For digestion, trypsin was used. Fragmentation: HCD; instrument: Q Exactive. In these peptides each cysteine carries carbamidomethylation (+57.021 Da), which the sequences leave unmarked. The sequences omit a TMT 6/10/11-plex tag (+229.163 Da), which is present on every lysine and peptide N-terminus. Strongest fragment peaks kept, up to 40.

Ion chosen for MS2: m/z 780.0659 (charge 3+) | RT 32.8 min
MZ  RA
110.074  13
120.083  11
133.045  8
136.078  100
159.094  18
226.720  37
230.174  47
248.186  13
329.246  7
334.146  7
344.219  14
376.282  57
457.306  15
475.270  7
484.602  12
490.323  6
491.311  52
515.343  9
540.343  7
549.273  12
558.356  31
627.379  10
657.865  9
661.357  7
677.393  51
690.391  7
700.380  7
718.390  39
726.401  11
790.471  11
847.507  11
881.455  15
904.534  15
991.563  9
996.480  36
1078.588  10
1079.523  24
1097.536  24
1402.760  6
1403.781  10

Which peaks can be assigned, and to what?
imm(C(cam))	133.045
imm(Y)	136.078
imm(W)	159.094
cleaved tag	230.174
b1	344.219
y1	376.282
b2	457.306
y2	491.311
b3-H2O	540.343
b3	558.356
y3	677.393
a4	690.391
b4-H2O	700.380
b4	718.390
y4	790.471
y5	847.507
b5	881.455
y6	904.534
y7	991.563
b6	996.480
y8	1078.588
b7-H2O	1079.523
b7	1097.536

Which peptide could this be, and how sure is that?
NLTCYDTYSSGGLWDK
Confidence: 0.99

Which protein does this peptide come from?
Large ribosomal subunit protein uL22c (rpl22, P56795), residues 144 to 159.

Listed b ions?
b1, b2, b3, b4, b5, b6 and b7.